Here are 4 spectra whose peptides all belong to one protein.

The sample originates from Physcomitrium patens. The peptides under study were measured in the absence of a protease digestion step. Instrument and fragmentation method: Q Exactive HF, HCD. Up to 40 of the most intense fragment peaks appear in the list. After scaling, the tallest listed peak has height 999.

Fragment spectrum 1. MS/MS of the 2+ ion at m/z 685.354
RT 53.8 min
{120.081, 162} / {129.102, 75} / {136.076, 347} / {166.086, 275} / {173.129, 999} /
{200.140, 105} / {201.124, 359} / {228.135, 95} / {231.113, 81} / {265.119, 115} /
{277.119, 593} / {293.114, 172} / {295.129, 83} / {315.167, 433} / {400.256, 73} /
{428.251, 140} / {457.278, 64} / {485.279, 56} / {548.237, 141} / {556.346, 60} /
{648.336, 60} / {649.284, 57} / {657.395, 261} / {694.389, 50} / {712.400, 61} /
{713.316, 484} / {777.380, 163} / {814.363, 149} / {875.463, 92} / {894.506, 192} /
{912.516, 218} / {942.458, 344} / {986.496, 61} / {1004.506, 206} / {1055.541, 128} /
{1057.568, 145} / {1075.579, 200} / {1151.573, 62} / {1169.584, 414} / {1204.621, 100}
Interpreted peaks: a2 = 173.129 | y2-H2O = 277.119 | y6 = 713.316 | b3 = 315.167 | y10 = 1169.584 | b2 = 201.124 | imm(Y) = 136.076 | y8 = 942.458 | y1 = 166.086 | b6 = 657.395 | b9 = 912.516 | b10 = 1075.579 | b9-H2O = 894.506 | int. YE = 293.114 | imm(F) = 120.081 | y7 = 814.363 | b10-H2O = 1057.568 | int. PGTYE = 548.237 | b4 = 428.251 | y9 = 1055.541 | int. TY = 265.119 | int. IN-CO = 200.140 | b11 = 1204.621 | int. IN = 228.135 | y2 = 295.129 | a4 = 400.256 | int. NLKT = 457.278 | y10-H2O = 1151.573 | b5 = 556.346
Top candidate: SINLKTPGTYEF
Reliability: almost certain

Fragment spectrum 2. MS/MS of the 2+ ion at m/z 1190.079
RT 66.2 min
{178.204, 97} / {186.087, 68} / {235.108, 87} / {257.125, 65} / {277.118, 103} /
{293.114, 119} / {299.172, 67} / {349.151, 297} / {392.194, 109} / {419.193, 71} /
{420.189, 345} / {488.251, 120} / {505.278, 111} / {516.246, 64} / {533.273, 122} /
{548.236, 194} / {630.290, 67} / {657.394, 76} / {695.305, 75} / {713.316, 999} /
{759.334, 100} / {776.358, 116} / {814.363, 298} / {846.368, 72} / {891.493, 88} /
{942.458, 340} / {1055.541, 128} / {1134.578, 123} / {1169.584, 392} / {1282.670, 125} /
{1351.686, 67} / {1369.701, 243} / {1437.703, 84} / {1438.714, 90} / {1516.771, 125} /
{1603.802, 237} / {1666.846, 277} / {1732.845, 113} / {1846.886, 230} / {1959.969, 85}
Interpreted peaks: y6 = 713.316 | y10 = 1169.584 | b4 = 420.189 | y8 = 942.458 | y7 = 814.363 | b3 = 349.151 | b15 = 1666.846 | y12 = 1369.701 | y14 = 1603.802 | y16 = 1846.886 | int. PGTYE = 548.236 | y9 = 1055.541 | y11 = 1282.670 | y13 = 1516.771 | b5 = 533.273 | int. YE = 293.114 | b7 = 776.358 | y15 = 1732.845 | a5 = 505.278 | a4 = 392.194 | y2-H2O = 277.118 | b7-NH3 = 759.334 | b13 iso1 = 1438.714 | b2 = 235.108 | y17 = 1959.969 | b13 = 1437.703 | y6-H2O = 695.305 | b8-NH3 = 846.368 | int. PGTY = 419.193 | int. AN = 186.087 | y12-H2O = 1351.686 | b6-NH3 = 630.290 | int. NAL = 299.172 | int. ANA = 257.125 | b5-NH3 = 516.246
Top candidate: YANALNESFSINLKTPGTYEF
Reliability: almost certain

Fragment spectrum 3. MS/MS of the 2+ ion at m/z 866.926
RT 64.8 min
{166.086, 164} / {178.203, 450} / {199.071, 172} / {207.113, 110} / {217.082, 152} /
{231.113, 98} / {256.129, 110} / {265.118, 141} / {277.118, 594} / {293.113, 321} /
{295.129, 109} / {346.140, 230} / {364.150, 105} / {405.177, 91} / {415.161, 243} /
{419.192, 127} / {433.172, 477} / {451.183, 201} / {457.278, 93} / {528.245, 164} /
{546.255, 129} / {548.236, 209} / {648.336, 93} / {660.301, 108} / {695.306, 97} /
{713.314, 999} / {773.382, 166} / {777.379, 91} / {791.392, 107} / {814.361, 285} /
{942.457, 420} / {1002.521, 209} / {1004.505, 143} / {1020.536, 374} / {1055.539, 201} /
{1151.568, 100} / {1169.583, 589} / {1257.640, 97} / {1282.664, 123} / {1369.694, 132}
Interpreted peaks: y6 = 713.314 | y2-H2O = 277.118 | y10 = 1169.583 | b4-H2O = 433.172 | y8 = 942.457 | b9 = 1020.536 | int. YE = 293.113 | y7 = 814.361 | b3-H2O = 346.140 | b9-H2O = 1002.521 | int. PGTYE = 548.236 | b4 = 451.183 | y9 = 1055.539 | b2-H2O = 199.071 | b7-H2O = 773.382 | y1 = 166.086 | b2 = 217.082 | int. TY = 265.118 | y12 = 1369.694 | b5-H2O = 546.255 | int. PGTY = 419.192 | y11 = 1282.664 | int. TPG = 256.129 | y2 = 295.129 | b6-H2O = 660.301 | b7 = 791.392 | b3 = 364.150 | y10-H2O = 1151.568 | b12-H2O = 1257.640 | y6-H2O = 695.306 | int. NLKT = 457.278
Top candidate: ESFSINLKTPGTYEF
Reliability: almost certain

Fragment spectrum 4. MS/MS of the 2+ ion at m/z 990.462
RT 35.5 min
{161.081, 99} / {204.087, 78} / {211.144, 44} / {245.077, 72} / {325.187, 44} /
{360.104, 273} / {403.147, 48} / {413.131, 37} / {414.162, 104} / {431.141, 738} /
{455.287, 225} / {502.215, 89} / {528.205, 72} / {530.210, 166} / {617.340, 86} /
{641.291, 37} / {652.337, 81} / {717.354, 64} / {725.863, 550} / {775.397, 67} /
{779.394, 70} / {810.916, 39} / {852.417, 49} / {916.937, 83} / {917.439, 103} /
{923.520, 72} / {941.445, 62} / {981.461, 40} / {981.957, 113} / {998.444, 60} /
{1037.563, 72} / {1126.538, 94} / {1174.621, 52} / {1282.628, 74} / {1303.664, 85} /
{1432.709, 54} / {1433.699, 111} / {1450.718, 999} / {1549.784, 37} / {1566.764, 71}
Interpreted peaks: y13 = 1450.718 | b4 = 431.141 | y13^2 = 725.863 | b3 = 360.104 | b5 = 530.210 | parent-NH3^2 = 981.957 | y13-NH3 = 1433.699 | y3 = 414.162 | b17^2 iso1 = 917.439 | y9 = 1126.538 | a5 = 502.215 | b17^2 = 916.937 | y11 = 1282.628 | b2 = 245.077 | y4 = 528.205 | b15 = 1566.764 | y14^2 = 775.397 | y13-NH3^2 = 717.354 | y8 = 998.444 | y13-H2O = 1432.709 | b16^2 = 852.417 | a4 = 403.147 | int. VPAG = 325.187 | parent-H2O^2 = 981.461 | y15^2 = 810.916 | b4-H2O = 413.131 | y5 = 641.291 | y14 = 1549.784
Top candidate: DEDAVPAGVKVEEINHEE
Reliability: almost certain

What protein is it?
Plastocyanin (LOC112274486, A9RT82).

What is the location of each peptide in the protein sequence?
DEDAVPAGVKVEEINHEE (112-129), YANALNESFSINLKTPGTYEF (130-150), ESFSINLKTPGTYEF (136-150), SINLKTPGTYEF (139-150).

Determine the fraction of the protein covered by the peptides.
Coverage by residue: 39 of 167 (23%).